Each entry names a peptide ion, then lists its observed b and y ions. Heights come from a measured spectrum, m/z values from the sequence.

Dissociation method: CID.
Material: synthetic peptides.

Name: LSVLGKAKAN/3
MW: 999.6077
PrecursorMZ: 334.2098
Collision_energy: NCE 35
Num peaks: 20
133.061 1 y1+
201.123 4 b2+
202.119 1 y4++
204.098 1 y2+
266.166 1 y5++
294.677 2 y6++
299.700 1 b6++
300.192 1 b3+
351.219 3 y7++
400.753 27 y8++
403.230 1 y4+
413.276 1 b4+
434.784 1 b9++
444.269 100 y9++
470.297 1 b5+
531.325 1 y5+
588.346 1 y6+
598.392 1 b6+
669.429 1 b7+
701.430 1 y7+

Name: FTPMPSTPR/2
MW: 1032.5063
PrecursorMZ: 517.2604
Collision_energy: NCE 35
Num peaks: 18
175.119 1 y1+
249.123 7 b2+
272.172 1 y2+
279.156 1 y5++
346.176 1 b3+
373.219 1 y3+
393.202 100 y7++
443.726 2 y8++
460.251 1 y4+
477.217 5 b4+
557.304 11 y5+
574.269 1 b5+
661.301 1 b6+
688.345 1 y6+
762.349 1 b7+
785.397 20 y7+
859.402 1 b8+
886.445 1 y8+

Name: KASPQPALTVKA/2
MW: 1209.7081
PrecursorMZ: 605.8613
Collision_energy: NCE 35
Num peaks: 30
200.139 5 b2+
218.150 14 y2+
287.171 6 b3+
305.171 1 b6++
317.218 5 y3+
340.690 1 b7++
350.224 1 y7++
384.224 2 b4+
397.232 1 b8++
414.253 1 y8++
418.266 12 y4+
447.756 1 b9++
462.779 6 y9++
497.290 4 b10++
506.295 10 y10++
512.283 17 b5+
531.350 6 y5+
541.814 3 y11++
561.338 15 b11++
609.336 1 b6+
680.373 5 b7+
699.440 25 y7+
793.457 22 b8+
827.499 2 y8+
894.504 20 b9+
924.551 36 y9+
993.573 100 b10+
1011.583 20 y10+
1082.620 25 y11+
1121.668 1 b11+

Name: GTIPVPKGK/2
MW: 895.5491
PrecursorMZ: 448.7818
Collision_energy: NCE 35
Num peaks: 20
147.113 1 y1+
159.076 7 b2+
204.134 1 y2+
215.145 1 y4++
272.160 3 b3+
313.205 17 y6++
332.229 1 y3+
347.218 1 b7++
369.213 1 b4+
369.747 16 y7++
375.729 1 b8++
420.271 5 y8++
429.282 9 y4+
468.282 1 b5+
528.350 2 y5+
565.334 1 b6+
625.403 100 y6+
693.429 1 b7+
738.487 1 y7+
750.451 2 b8+

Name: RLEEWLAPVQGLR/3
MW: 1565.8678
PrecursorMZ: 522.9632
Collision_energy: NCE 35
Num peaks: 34
173.116 1 y3++
175.119 1 y1+
200.121 1 b3++
237.145 1 y4++
270.192 1 b2+
286.679 1 y5++
288.203 1 y2+
335.206 78 y6++
345.224 5 y3+
357.682 2 b5++
370.724 27 y7++
399.235 1 b3+
414.224 21 b6++
427.266 3 y8++
449.743 100 b7++
473.283 7 y4+
498.269 3 b8++
528.278 1 b4+
547.803 3 b9++
572.352 3 y5+
611.833 3 b10++
640.343 2 b11++
649.349 1 y11++
669.404 67 y6+
696.885 2 b12++
714.357 8 b5+
740.441 13 y7+
827.441 16 b6+
853.525 1 y8+
898.478 27 b7+
995.531 1 b8+
1039.605 1 y9+
1094.599 1 b9+
1279.679 1 b11+

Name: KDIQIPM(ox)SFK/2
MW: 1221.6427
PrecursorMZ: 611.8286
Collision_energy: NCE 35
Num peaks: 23
244.129 5 b2+
294.181 3 y2+
299.682 1 b5++
313.154 1 y5++
357.213 18 b3+
381.213 6 y3+
421.726 1 b7++
465.242 1 b8++
485.272 5 b4+
490.268 2 y8++
528.249 1 y4+
538.776 1 b9++
547.781 1 y9++
598.356 54 b5+
625.301 100 y5+
695.409 1 b6+
738.385 25 y6+
842.444 4 b7+
866.444 22 y7+
929.476 5 b8+
979.528 30 y8+
1076.544 12 b9+
1094.555 59 y9+

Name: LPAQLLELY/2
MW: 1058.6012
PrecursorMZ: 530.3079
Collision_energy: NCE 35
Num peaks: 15
182.081 33 y1+
211.144 1 b2+
282.181 1 b3+
295.165 26 y2+
410.240 3 b4+
424.208 33 y3+
523.324 7 b5+
537.292 3 y4+
636.408 39 b6+
650.376 3 y5+
765.451 41 b7+
778.435 1 y6+
849.472 1 y7+
878.535 100 b8+
946.524 1 y8+

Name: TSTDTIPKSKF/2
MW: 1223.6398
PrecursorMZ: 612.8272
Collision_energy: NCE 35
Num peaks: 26
189.087 7 b2+
290.135 1 b3+
294.181 9 y2+
303.684 1 y5++
360.226 1 y6++
381.213 26 y3+
405.162 25 b4+
410.750 4 y7++
422.724 1 b8++
466.240 1 b9++
468.263 8 y8++
506.209 19 b5+
518.787 80 y9++
530.288 23 b10++
562.303 17 y10++
606.361 100 y5+
619.293 15 b6+
716.346 1 b7+
719.445 36 y6+
820.493 48 y7+
844.441 2 b8+
931.473 13 b9+
935.520 32 y8+
1036.567 24 y9+
1059.568 10 b10+
1123.599 1 y10+

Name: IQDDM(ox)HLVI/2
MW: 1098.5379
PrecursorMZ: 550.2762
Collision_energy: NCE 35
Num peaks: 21
231.170 3 y2+
241.160 1 y4++
242.150 11 b2+
344.254 1 y3+
357.177 4 b3+
372.191 1 y6++
378.653 2 b6++
429.705 2 y7++
435.195 29 b7++
472.204 12 b4+
481.313 2 y4+
484.729 100 b8++
493.734 32 y8++
619.239 2 b5+
628.349 3 y5+
743.376 3 y6+
756.298 3 b6+
858.403 29 y7+
869.382 13 b7+
968.451 8 b8+
986.461 2 y8+

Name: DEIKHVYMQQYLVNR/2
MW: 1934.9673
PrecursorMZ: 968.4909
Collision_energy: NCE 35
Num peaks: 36
289.162 1 y2+
358.161 2 b3+
388.230 4 y3+
443.227 1 b7++
486.256 1 b4+
501.314 5 y4+
526.271 1 y8++
572.776 1 b9++
607.803 2 y9++
623.315 2 b5+
657.337 1 y10++
664.378 9 y5+
722.383 30 b6+
725.867 30 y11++
774.879 1 b12++
789.914 24 y12++
792.436 10 y6+
824.414 1 b13++
846.456 28 y13++
881.435 1 b14++
885.446 12 b7+
910.977 24 y14++
920.495 16 y7+
1016.487 7 b8+
1051.535 27 y8+
1144.546 5 b9+
1214.599 100 y9+
1272.604 5 b10+
1313.667 51 y10+
1435.667 5 b11+
1450.726 61 y11+
1548.752 5 b12+
1578.821 2 y12+
1647.820 5 b13+
1691.905 1 y13+
1761.863 2 b14+

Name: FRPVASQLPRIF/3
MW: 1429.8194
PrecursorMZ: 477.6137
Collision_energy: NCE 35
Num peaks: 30
166.086 2 y1+
201.118 1 b3++
218.139 1 y3++
250.653 1 b4++
266.666 15 y4++
279.170 1 y2+
286.171 1 b5++
304.177 1 b2+
323.208 6 y5++
329.687 5 b6++
387.237 3 y6++
393.716 21 b7++
430.753 5 y7++
435.271 2 y3+
450.259 100 b8++
466.272 10 y8++
498.785 1 b9++
500.298 1 b4+
532.324 94 y4+
564.332 1 y10++
571.335 5 b5+
576.835 2 b10++
633.378 12 b11++
642.383 1 y11++
645.408 17 y5+
658.367 3 b6+
773.467 1 y6+
786.426 12 b7+
860.499 1 y7+
899.510 4 b8+

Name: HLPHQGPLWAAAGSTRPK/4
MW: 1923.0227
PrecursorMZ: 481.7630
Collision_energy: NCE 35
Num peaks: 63
147.113 1 y1+
167.776 1 y4+++
196.787 1 y5+++
200.637 1 y3++
205.112 1 b5+++
224.119 1 b6+++
243.135 8 b4++
244.166 5 y2+
251.150 17 b2+
251.161 17 y4++
256.470 2 b7+++
263.152 1 y8+++
286.831 1 y9+++
294.164 1 b8+++
294.677 6 y5++
307.164 18 b5++
323.188 17 y6++
335.675 13 b6++
348.203 1 b3+
356.191 6 b9+++
358.706 25 y7++
379.870 14 b10+++
384.201 7 b7++
394.225 21 y8++
400.267 4 y3+
403.549 13 b11+++
418.903 3 y12+++
427.228 6 b12+++
429.743 14 y9++
437.910 3 y13+++
440.743 14 b8++
446.235 5 b13+++
475.246 22 b14+++
485.262 3 b4+
501.314 10 y4+
522.783 6 y10++
526.283 5 y15+++
533.783 32 b9++
558.634 16 y16+++
560.962 17 b16+++
569.301 100 b10++
579.325 3 y11++
588.346 17 y5+
593.313 3 b17+++
596.329 10 y17+++
604.820 47 b11++
613.320 3 b5+
627.851 15 y12++
640.338 15 b12++
645.368 57 y6+
656.362 21 y13++
668.849 6 b13++
670.342 2 b6+
712.365 2 b14++
716.405 20 y7+
720.391 17 y14++
767.395 1 b7+
787.442 5 y8+
840.940 1 b16++
858.479 2 y9+
880.479 1 b8+
889.466 1 b17++
1044.558 1 y10+

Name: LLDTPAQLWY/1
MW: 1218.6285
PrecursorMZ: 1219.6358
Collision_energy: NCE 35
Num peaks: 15
342.202 1 b3+
368.160 1 y2+
443.250 1 b4+
481.245 1 y3+
540.303 1 b5+
609.303 5 y4+
611.340 2 b6+
680.340 2 y5+
739.398 21 b7+
777.393 51 y6+
852.483 74 b8+
878.441 13 y7+
993.468 7 y8+
1038.562 100 b9+
1106.552 1 y9+